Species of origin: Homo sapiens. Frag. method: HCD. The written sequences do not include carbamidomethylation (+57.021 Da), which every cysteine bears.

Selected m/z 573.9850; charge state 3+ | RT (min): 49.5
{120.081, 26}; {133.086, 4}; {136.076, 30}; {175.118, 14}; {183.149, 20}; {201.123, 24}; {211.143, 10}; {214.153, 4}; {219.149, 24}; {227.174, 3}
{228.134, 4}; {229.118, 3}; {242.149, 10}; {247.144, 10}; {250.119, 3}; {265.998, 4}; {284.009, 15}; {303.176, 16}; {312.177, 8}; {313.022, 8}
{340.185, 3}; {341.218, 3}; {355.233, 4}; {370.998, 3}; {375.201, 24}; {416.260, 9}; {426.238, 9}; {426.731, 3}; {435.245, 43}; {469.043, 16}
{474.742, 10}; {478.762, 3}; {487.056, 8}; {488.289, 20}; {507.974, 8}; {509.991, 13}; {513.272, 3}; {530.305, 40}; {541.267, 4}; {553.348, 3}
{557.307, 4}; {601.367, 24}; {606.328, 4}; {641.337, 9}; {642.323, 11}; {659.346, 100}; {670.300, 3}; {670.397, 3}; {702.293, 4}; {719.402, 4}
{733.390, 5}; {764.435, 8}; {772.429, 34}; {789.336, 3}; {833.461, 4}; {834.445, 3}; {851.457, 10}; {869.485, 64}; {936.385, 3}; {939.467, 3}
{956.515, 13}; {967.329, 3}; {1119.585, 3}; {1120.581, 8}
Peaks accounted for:
imm. F 120.081
imm. Y 136.076
y1 175.118
int. PI-CO 183.149
int. PI 211.143
int. QL-CO 214.153
a2 219.149
int. LL 227.174
int. VQ 228.134
int. QL 242.149
b2 247.144
y2 303.176
int. PIE 340.185
int. VQL 341.218
int. QLL 355.233
b3 375.201
y3 416.260
y7-H2O(2+) 426.238
y7-NH3(2+) 426.731
y7(2+) 435.245
y8(2+) 478.762
b4 488.289
y4-NH3 513.272
y4 530.305
b5 601.367
y5-H2O 641.337
y5-NH3 642.323
y5 659.346
b6 764.435
y6 772.429
b7-H2O 833.461
b7-NH3 834.445
b7 851.457
y7 869.485
y8 956.515
y9 1119.585
Suggested sequence: FVQLLYSPIENIQR
Estimated confidence: almost certain, 99%
Mass error: -1.4 ppm
Intensity explained: 78%
Protein: Catenin beta-1 (CTNNB1, P35222)
Position in protein: 599-612
Organism: Homo sapiens
Neutral mass: 1718.933 Da